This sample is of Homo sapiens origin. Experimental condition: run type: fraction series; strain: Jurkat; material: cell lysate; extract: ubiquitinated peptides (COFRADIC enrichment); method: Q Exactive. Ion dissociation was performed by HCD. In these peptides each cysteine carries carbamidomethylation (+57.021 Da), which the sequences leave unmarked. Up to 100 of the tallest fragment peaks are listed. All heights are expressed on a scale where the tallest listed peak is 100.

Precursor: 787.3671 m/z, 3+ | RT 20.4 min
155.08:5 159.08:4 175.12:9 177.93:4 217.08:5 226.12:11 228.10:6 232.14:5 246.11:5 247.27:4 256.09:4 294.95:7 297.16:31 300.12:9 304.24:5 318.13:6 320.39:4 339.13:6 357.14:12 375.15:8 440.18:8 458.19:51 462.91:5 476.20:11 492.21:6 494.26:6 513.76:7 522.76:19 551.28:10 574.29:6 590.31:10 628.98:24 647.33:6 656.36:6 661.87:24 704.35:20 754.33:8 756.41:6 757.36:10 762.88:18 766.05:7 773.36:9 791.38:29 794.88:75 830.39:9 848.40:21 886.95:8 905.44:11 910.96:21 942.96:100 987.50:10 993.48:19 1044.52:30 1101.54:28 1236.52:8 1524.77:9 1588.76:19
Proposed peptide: TGSETPQAPM(ox)SGVGPVSGGPGGFGRG
Match confidence: probable, 85%
Close rivals: other, outside chance, 15%
Modifications: oxidation on M10 | Molecular formula: C98H154N30O36S | Error: -2.9 ppm | Share of listed intensity explained: 70% | Bond coverage: 12 of 25 | Protein: Paraspeckle component 1 (PSPC1, Q8WXF1) | Residues: 483-508 | Neutral mass: 2359.079 Da | Order taken from the database: T1-G2, P6-Q7, P9-V13, P15-V16, S17-G18, P20-G24, R25-G26
Ion assignments: internal GP 155.08, b2 159.08, internal SE 217.08, internal PQ 226.12, b3-H2O 228.10, y2 232.14, b3 246.11, internal PQA 297.16, internal SET-H2O 300.12, internal SET 318.13, b4-H2O 357.14, b4 375.15, b5-H2O 458.19, b5 476.20, y12-H2O(2+) 513.76, y12(2+) 522.76, y13(2+) 551.28, y7 647.33, y8 704.35, b8-H2O 754.33, y18-CH4SO(2+) 762.88, y18(2+) 794.88, y19(2+) 830.39, y10 848.40, y21-CH4SO(2+) 910.96, y21(2+) 942.96, y22(2+) 993.48, y12 1044.52, y13 1101.54, y18 1588.76